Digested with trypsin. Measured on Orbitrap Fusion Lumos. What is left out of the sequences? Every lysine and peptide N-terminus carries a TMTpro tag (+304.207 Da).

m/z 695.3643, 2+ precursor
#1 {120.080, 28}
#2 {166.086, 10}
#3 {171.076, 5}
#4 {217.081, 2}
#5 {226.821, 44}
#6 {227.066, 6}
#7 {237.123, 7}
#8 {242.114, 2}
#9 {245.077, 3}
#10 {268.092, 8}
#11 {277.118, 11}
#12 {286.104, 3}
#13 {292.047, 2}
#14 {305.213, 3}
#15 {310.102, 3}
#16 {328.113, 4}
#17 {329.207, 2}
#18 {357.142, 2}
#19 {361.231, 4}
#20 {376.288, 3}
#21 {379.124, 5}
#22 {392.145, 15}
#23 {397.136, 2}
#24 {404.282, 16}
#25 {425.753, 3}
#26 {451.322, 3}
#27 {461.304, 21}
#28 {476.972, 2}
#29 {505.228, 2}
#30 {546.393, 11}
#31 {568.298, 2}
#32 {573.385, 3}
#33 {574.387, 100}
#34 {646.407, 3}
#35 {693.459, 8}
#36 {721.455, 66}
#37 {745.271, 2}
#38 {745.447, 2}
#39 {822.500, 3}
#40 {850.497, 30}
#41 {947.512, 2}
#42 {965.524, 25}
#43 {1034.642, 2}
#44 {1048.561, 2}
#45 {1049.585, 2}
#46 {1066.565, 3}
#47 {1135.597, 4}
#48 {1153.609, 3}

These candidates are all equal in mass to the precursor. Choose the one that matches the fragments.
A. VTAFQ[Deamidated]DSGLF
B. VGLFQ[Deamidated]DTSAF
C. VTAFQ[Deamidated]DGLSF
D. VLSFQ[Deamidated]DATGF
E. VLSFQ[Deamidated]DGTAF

Answer: B, VGLFQ[Deamidated]DTSAF.

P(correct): 0.99
Fragment assignments: 120.080 immonium F, 166.086 y1, 217.081 int(DT), 237.123 y2, 245.077 int(Q[Deamidated]D), 277.118 int(FQ[Deamidated]), 305.213 intact tag, 376.288 a1, 392.145 int(FQ[Deamidated]D), 404.282 b1, 461.304 b2, 505.228 int(LFQ[Deamidated]D), 546.393 a3, 574.387 b3, 693.459 a4, 721.455 b4, 822.500 a5, 850.497 b5, 947.512 b6-18, 965.524 b6, 1048.561 b7-18, 1066.565 b7, 1135.597 b8-18, 1153.609 b8